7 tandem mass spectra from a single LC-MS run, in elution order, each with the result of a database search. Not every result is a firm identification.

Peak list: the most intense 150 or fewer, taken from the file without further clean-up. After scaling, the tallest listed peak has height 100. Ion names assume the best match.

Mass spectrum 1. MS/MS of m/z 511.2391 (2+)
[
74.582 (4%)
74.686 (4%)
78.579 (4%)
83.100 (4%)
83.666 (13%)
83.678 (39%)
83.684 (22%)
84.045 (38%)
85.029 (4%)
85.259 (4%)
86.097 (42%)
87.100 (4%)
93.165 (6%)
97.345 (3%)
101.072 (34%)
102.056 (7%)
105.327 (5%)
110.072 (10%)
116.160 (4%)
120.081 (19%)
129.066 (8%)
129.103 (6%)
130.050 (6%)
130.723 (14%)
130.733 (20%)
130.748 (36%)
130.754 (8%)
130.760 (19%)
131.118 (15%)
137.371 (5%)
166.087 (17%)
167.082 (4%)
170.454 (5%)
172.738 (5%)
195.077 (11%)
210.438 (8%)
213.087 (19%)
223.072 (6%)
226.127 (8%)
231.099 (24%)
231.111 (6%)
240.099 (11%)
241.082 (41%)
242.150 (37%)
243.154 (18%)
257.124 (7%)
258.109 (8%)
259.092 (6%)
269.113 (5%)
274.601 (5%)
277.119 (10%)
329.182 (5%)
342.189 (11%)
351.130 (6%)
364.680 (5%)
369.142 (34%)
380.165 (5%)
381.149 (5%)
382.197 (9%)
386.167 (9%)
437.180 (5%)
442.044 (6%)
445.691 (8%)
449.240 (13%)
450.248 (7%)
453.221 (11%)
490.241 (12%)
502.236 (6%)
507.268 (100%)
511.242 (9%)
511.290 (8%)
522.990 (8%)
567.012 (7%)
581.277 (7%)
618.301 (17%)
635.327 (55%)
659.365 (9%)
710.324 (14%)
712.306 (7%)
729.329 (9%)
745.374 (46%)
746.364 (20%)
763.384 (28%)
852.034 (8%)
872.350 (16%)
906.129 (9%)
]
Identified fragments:
- y4, 507.268
- y5, 635.327
- b2-H2O, 241.082
- E-H2O immonium, 84.045
- Q immonium, 101.072
- b3-H2O, 369.142
- y6, 763.384
- a2, 231.099
- y6-NH3, 746.364
- F immonium, 120.081
- y1, 166.087
- y5-NH3, 618.301
- b6-H2O, 710.324
- y4-NH3, 490.241
- internal-QGR, 342.189
- y2-NH3, 277.119
- precursor++, 511.242
- internal-EQQ, 386.167
- y6++, 382.197
- a1, 102.056
- precursor-H2O++, 502.236
- b2, 259.092
Candidate: EEQQGRQF
Certainty: highly likely
Calculated monoisotopic mass: 1020.4625 Da
Intensity explained: 43%
Bonds covered: 4 of 7
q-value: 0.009
Protein: Nuclear mitotic apparatus protein 1 (NUMA1, Q14980)
Order not fixed by the main ion series: G5-Q7

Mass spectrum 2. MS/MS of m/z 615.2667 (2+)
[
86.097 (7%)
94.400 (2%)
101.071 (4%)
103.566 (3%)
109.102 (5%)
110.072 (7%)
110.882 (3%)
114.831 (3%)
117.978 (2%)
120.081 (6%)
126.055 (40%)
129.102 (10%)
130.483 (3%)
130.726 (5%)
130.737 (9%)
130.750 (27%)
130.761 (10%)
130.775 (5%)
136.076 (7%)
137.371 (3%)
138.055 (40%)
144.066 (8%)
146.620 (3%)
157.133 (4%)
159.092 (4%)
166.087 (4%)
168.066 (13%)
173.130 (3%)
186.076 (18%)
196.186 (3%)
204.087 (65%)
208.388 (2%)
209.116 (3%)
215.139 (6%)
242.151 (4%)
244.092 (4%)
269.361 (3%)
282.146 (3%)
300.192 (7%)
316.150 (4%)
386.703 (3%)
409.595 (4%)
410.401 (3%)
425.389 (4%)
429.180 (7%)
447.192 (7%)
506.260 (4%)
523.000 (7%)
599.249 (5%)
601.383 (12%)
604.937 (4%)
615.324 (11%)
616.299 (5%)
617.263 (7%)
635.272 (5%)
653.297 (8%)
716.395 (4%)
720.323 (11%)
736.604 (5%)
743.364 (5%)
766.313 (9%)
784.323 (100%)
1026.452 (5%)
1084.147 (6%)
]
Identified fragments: no assignments
Candidate: unidentified

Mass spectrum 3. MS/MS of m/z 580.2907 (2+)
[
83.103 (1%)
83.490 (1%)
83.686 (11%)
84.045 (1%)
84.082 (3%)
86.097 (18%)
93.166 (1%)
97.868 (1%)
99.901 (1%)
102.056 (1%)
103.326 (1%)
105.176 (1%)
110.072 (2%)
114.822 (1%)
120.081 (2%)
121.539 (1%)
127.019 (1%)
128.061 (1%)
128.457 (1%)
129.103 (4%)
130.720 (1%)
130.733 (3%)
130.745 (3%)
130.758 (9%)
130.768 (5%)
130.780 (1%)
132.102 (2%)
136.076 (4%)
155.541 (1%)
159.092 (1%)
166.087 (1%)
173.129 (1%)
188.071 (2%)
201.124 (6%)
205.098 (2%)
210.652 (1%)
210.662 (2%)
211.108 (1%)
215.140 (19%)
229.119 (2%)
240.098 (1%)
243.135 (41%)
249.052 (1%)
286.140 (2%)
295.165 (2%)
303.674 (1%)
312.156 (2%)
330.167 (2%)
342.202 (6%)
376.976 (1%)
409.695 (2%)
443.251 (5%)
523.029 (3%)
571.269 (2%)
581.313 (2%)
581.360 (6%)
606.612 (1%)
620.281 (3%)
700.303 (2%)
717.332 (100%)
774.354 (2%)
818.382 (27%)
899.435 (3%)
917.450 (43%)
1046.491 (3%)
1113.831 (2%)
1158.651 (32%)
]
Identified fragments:
- y6, 717.332
- y8, 917.450
- b2, 243.135
- y7, 818.382
- a2, 215.140
- L/I immonium, 86.097
- internal-VT, 201.124
- b3, 342.202
- b4, 443.251
- y9, 1046.491
- y5, 620.281
- y8-H2O, 899.435
- y7++, 409.695
- y1, 205.098
- internal-EVT-H2O, 312.156
- internal-EV, 229.119
- y6-NH3, 700.303
- internal-EVT, 330.167
- W immonium, 159.092
- internal-VT-CO, 173.129
- E immonium, 102.056
- E-H2O immonium, 84.045
- internal-EV-H2O, 211.108
Candidate: IEVTPGDRSW
Certainty: almost certain
Calculated monoisotopic mass: 1158.5669 Da
Intensity explained: 69%
Bonds covered: 6 of 9
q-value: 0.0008
Protein: Hematopoietic SH2 domain-containing protein (HSH2D, Q96JZ2)
Order not fixed by the main ion series: G6-S9

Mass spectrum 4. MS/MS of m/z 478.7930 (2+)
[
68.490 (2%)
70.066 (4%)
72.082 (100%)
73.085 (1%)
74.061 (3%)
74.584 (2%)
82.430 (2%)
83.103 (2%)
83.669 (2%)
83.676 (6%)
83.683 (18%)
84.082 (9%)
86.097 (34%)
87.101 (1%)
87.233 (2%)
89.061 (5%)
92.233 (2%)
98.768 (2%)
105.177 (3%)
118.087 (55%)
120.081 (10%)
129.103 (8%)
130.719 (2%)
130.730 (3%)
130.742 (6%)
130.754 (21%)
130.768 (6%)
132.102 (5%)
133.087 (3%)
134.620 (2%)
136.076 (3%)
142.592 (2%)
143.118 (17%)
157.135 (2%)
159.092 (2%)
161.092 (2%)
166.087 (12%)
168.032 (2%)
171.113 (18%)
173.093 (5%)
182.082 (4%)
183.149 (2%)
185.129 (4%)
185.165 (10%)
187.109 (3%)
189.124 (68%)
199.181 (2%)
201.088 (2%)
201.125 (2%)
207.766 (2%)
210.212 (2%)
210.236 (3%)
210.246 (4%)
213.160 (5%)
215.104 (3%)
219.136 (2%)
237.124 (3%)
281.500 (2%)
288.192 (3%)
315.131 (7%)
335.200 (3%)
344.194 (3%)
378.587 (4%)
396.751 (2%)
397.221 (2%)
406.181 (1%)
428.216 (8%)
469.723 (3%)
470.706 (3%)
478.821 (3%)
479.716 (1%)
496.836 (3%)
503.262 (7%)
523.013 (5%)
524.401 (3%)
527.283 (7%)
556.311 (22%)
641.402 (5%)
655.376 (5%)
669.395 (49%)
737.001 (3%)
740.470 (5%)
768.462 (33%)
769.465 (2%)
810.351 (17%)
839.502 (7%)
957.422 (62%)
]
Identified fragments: no assignments
Candidate: unassigned

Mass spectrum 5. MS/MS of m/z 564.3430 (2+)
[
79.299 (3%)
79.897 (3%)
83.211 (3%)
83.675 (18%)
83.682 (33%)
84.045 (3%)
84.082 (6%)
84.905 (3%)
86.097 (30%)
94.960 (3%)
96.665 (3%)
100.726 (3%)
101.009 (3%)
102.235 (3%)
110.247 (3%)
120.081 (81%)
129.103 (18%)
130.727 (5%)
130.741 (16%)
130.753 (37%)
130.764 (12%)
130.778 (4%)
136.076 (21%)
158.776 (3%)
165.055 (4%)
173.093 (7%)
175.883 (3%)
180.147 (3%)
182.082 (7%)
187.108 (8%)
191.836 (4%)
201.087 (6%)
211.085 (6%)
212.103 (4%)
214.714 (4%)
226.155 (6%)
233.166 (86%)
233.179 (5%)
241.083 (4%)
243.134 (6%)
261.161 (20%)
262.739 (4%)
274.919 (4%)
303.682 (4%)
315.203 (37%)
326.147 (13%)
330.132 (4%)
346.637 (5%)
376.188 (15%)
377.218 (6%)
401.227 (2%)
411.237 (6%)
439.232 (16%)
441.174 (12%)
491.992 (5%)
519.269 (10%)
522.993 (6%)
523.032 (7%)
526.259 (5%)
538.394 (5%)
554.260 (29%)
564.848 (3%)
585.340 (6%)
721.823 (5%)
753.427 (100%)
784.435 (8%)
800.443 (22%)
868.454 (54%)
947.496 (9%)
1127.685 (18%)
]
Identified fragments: no assignments
Candidate: no peptide assigned

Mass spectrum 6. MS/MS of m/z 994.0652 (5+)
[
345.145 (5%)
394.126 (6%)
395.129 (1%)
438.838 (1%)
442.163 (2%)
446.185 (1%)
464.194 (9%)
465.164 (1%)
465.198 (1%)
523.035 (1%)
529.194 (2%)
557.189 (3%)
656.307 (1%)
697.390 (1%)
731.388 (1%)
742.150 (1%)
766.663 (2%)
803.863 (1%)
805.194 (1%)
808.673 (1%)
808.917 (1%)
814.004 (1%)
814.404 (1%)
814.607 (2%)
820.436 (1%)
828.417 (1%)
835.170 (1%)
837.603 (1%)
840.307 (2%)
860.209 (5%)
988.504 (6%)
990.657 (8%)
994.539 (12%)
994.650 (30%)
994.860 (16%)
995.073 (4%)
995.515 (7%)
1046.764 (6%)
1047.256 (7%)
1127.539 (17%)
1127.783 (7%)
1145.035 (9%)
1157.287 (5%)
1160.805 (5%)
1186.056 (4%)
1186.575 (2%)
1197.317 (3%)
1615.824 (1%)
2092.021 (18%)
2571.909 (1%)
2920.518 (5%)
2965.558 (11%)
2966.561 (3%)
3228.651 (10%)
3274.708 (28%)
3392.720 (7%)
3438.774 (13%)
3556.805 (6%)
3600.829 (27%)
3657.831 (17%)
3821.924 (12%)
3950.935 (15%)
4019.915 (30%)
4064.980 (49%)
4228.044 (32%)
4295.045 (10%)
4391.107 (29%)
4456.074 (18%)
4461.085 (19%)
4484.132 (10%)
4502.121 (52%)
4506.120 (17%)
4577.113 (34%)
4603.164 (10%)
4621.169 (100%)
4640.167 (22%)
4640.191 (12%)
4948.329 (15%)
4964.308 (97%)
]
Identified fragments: no assignments
Candidate: no reliable match

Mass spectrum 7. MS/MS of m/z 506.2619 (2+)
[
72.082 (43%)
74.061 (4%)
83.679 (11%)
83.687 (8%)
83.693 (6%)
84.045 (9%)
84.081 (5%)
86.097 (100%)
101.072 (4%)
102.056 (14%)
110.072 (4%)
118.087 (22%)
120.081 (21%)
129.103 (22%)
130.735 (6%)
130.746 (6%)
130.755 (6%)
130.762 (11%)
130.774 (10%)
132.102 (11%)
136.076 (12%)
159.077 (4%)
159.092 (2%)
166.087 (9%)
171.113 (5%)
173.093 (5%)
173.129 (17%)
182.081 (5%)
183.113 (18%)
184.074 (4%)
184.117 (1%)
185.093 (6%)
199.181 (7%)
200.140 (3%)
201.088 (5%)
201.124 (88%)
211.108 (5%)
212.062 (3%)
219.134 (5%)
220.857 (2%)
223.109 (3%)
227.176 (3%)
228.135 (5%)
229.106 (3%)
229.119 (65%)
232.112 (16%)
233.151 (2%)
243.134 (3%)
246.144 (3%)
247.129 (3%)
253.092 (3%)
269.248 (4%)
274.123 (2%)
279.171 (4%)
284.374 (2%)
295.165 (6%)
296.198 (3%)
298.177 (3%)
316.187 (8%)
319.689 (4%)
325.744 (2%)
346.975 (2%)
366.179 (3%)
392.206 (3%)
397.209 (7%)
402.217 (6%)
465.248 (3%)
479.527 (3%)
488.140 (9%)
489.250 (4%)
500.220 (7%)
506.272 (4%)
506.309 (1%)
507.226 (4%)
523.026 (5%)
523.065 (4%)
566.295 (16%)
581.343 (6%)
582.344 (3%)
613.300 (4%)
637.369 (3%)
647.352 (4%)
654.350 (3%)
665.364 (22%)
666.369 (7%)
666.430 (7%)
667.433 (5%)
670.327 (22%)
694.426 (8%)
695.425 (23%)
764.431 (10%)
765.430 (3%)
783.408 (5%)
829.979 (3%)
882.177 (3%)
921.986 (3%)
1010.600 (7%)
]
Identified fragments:
- L/I immonium, 86.097
- a2, 201.124
- b2, 229.119
- y6, 670.327
- Y immonium, 136.076
- y3, 397.209
- y4, 500.220
- internal-GICK, 402.217
- y7, 783.408
- b2-H2O, 211.108
- y1, 182.081
- K-NH3 immonium, 84.081
- y5, 613.300
- y7++, 392.206
- internal-GIC, 274.123
Candidate: DIIGICKSY
Certainty: highly likely
Calculated monoisotopic mass: 1010.5107 Da
Intensity explained: 37%
Bonds covered: 6 of 8
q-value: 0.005
Protein: Replication protein A 70 kDa DNA-binding subunit (RPA1, P27694)
Order not fixed by the main ion series: D1-I2, K7-S8

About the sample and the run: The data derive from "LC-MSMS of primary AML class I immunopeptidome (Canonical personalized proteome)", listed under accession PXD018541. Species of origin: Homo sapiens. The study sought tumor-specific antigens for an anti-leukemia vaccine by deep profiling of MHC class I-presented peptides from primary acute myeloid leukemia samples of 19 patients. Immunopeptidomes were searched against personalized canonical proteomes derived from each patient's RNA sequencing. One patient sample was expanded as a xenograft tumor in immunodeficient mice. These peptides were analyzed without prior protease digestion. The spectra were recorded on Q Exactive HF.